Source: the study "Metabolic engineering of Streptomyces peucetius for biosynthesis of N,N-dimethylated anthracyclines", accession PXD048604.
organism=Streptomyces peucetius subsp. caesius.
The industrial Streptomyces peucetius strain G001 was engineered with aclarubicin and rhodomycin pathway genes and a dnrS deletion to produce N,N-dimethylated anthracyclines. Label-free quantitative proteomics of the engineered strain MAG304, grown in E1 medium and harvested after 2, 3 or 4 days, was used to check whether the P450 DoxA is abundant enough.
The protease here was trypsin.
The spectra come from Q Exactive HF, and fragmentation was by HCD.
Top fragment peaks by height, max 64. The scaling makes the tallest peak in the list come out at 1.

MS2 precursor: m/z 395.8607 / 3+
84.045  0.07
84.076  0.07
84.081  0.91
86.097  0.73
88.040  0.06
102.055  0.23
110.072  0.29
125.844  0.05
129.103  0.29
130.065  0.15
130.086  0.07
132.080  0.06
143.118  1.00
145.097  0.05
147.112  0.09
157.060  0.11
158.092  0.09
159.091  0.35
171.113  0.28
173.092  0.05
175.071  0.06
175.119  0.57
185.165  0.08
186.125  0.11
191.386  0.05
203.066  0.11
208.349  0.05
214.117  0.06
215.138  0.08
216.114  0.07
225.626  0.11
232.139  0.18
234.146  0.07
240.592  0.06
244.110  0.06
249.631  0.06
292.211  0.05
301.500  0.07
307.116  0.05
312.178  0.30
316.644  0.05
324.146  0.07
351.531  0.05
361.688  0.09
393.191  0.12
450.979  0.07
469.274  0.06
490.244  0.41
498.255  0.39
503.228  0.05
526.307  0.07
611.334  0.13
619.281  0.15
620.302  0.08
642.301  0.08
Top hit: KSDDELWHR (0.95)
Elemental formula: C51H76N16O17 | Theoretical neutral mass: 1184.5574 Da | Error: +2.4 ppm | Bonds covered: 4 of 8 | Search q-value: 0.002 | Protein's organism: Streptomyces peucetius | Order not shown by the fragments: K1-E5
Labelled peaks: 84.045 = Imm-E-H2O, 84.081 = Imm-K-NH3, 86.097 = Imm-L/I, 88.040 = Imm-D, 102.055 = Imm-E, 110.072 = Imm-H, 158.092 = y1-NH3, 159.091 = Imm-W, 175.119 = y1, 249.631 = y3^2, 312.178 = y2, 361.688 = y5-H2O^2, 498.255 = y3, 611.334 = y4